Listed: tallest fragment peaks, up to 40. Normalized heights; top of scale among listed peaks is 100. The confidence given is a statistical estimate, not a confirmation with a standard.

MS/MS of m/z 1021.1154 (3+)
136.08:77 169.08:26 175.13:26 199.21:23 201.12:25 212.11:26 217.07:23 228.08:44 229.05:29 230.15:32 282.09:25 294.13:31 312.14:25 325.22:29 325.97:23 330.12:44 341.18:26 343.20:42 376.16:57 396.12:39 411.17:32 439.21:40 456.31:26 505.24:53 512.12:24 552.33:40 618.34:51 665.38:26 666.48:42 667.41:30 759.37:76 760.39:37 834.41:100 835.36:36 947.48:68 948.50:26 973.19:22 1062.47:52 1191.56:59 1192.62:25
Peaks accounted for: none made
Shortlist: no reliable match

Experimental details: The material is from Mus musculus. Which instrument? Orbitrap Fusion Lumos. Expect fragment mass errors of up to 0.5 m/z.